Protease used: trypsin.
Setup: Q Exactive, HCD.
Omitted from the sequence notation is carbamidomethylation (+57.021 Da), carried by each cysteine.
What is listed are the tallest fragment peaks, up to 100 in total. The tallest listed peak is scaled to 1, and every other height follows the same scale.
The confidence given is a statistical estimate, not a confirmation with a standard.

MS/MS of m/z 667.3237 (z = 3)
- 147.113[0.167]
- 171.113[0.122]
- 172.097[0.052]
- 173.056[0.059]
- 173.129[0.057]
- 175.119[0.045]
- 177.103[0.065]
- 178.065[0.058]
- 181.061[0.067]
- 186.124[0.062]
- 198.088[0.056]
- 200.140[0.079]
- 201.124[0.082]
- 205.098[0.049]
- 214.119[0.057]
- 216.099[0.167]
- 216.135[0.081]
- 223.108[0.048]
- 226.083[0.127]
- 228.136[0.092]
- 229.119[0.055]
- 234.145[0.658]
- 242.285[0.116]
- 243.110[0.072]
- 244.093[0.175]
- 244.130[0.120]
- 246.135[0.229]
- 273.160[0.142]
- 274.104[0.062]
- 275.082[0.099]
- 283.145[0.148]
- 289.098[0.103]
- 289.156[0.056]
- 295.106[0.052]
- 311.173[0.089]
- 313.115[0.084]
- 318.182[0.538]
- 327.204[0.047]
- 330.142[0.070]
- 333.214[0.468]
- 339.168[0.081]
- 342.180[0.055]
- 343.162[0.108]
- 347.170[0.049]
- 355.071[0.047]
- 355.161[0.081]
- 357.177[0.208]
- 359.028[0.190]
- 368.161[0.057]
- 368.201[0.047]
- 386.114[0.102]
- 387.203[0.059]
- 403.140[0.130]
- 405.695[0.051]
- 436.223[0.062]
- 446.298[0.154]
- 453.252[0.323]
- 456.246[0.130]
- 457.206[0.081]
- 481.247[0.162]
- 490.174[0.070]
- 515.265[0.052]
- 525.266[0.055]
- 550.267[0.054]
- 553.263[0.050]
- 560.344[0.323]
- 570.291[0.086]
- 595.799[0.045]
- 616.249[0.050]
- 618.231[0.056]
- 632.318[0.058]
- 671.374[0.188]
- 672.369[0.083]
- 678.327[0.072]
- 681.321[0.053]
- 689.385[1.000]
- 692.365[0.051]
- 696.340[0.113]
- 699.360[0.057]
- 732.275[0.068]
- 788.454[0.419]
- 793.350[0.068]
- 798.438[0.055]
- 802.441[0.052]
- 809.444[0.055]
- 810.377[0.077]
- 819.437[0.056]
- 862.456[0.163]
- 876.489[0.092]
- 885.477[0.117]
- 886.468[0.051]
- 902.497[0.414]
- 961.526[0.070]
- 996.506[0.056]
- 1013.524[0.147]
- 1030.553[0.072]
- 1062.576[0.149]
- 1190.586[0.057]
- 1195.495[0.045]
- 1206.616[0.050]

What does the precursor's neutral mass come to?
(m/z − 1.00728) × 3 = 1998.949 Da.

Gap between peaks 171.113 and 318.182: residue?
Between the peaks lies a gap of 147.069, matching phenylalanine (F), for which the residue mass is 147.068.

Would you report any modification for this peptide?
No reportable modification.

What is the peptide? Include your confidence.
LGFYSQNCQNVENIVSK - 99%

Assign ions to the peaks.
- 147.11: y_1
- 171.11: b_2
- 177.10: int(GF-28)
- 186.12: int(NV-28)
- 198.09: int(SQ-18)
- 200.14: int(NI-28)
- 201.12: int(VE-28)
- 205.10: int(GF)
- 214.12: int(NV)
- 216.10: int(SQ)
- 216.14: y_2-18
- 226.08: int(EN-18)
- 228.14: int(NI)
- 229.12: int(VE)
- 234.15: y_2
- 243.11: int(QN)
- 244.09: int(EN)
- 275.08: int(NC)
- 289.10: int(CQ)
- 318.18: b_3
- 327.20: int(NIV)
- 330.14: int(SQN)
- 333.21: y_3
- 339.17: int(ENI-18)
- 342.18: int(QNV)
- 343.16: int(NVE)
- 357.18: int(ENI)
- 368.16: int(GFY)
- 403.14: int(QNC)
- 446.30: y_4
- 453.25: a_4
- 456.25: int(VENI)
- 457.21: int(NVEN)
- 481.25: b_4
- 490.17: int(SQNC)
- 550.27: b_5-18
- 560.34: y_5
- 595.80: y_10^2
- 671.37: y_6-18
- 678.33: b_6-18
- 689.39: y_6
- 696.34: b_6
- 788.45: y_7
- 793.35: b_7-17
- 810.38: b_7
- 885.48: y_8-17
- 902.50: y_8
- 1013.52: y_9-17
- 1030.55: y_9
- 1190.59: y_10
- 1195.50: b_10-17

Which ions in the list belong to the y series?
y1, y2, y3, y4, y5, y6, y7, y8, y9 and y10.

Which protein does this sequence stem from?
Peroxidase 60 (PER60, Q9FMR0, Arabidopsis thaliana), residues 30 to 46 (not unique: other genes encoding it, 3).

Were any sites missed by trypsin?
None were missed.

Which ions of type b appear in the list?
b2, b3, b4, b6 and b7.